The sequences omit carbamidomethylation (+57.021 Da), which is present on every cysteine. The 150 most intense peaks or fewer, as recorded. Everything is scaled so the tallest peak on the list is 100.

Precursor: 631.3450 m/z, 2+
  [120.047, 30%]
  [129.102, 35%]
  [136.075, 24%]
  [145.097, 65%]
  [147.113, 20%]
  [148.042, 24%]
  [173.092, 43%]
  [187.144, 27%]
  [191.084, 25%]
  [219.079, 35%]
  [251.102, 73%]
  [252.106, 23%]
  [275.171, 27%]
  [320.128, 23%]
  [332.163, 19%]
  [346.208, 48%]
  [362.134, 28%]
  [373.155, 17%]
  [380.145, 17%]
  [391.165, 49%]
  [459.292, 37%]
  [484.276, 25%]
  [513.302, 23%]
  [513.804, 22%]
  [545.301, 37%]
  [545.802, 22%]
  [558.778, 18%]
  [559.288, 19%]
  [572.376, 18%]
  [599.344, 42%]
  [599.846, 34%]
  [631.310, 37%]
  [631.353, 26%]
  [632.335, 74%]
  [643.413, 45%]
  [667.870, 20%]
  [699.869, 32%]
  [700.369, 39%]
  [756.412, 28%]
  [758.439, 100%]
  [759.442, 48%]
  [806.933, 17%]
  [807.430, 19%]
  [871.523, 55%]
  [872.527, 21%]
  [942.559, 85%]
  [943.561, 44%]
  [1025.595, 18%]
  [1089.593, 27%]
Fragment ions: y1-H2O (129.102); a2 (145.097); y1 (147.113); b2 (173.092); internal AM[Oxidation]-CO (191.084); internal AM[Oxidation] (219.079); y2 (275.171); b3 (320.128); internal M[Oxidation]AI (332.163); y3 (346.208); b4-H2O (373.155); b4 (391.165); y4 (459.292); y10-CH4SO(2+) (513.302); y10-CH4SO(2+) 13C (513.804); y10(2+) (545.301); y10(2+) 13C (545.802); y5 (572.376); parent-CH4SO(2+) (599.344); parent-CH4SO(2+) 13C (599.846); y6 (643.413); y7 (758.439); y7 13C (759.442); y8 (871.523); y8 13C (872.527); y9 (942.559); y9 13C (943.561); y10-CH4SO (1025.595); y10 (1089.593)
Ranking:
1. TAM[Oxidation]AIDAIIAQK - firm
Modified residues: oxidation on M3; Monoisotopic mass: 1260.6748 Da; Precursor error: +0.5 ppm; Share of listed intensity explained: 64%; Cleavages seen: 10 of 11; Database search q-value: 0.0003

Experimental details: Conditions of this sample: material: biological traces on historical clothing; extract: SDS-PAGE single band, trypsin digest. Peptides were generated by digestion with trypsin. Recorded on Orbitrap Astral.